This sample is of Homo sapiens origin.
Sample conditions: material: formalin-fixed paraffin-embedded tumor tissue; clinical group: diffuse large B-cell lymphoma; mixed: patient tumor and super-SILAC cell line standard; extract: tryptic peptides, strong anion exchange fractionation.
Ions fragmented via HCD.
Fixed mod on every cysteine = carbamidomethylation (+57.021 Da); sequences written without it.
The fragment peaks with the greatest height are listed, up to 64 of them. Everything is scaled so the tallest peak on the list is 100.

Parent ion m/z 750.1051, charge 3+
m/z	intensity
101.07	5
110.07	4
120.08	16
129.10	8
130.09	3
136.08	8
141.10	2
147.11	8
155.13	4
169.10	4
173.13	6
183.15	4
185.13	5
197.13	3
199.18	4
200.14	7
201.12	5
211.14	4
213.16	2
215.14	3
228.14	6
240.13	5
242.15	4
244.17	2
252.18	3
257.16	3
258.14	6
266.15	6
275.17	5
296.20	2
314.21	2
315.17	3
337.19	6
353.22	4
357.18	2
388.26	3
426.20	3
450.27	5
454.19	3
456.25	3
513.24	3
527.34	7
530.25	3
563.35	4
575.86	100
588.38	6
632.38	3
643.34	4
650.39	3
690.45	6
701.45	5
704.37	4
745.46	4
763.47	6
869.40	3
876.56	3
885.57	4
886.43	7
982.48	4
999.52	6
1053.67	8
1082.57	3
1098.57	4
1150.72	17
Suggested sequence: ISQSNIN[Deamidated]GALVPPAALISIIQK
Assignment confidence: almost certain
Could also be: -
Modified residues: deamidation on N7; Mass error: +4.3 ppm; Bonds covered: 13 of 21; Organism: Homo sapiens; Stretches of unproven order: I1-S2, Q3-N5, N7-A9, P13-A14, A15-L16, S18-I19
Peak annotations: 101.07 = imm Q | 129.10 = y1-18 | 130.09 = y1-17 | 141.10 = internal PA-28 | 147.11 = y1 | 169.10 = internal PA | 173.13 = a2 | 185.13 = internal AL | 197.13 = internal VP | 200.14 = internal NI-28 | 201.12 = b2 | 213.16 = internal LV | 228.14 = internal NI | 240.13 = internal PAA | 242.15 = internal IQ | 257.16 = y2-18 | 258.14 = y2-17 | 266.15 = internal PPA | 275.17 = y2 | 296.20 = internal LIS-18 | 314.21 = internal LIS | 315.17 = internal SNI | 337.19 = internal PPAA | 353.22 = internal PAAL | 357.18 = internal IN[Deamidated]GA | 388.26 = y3 | 450.27 = internal PPAAL | 513.24 = b5-17 | 527.34 = y10^2 | 530.25 = b5 | 563.35 = internal PPAALI | 575.86 = y11^2 | 588.38 = y5 | 643.34 = b6 | 701.45 = y6 | 869.40 = b9-17 | 885.57 = y8 | 886.43 = b9 | 982.48 = b10-17 | 999.52 = b10 | 1053.67 = y10 | 1098.57 = b11 | 1150.72 = y11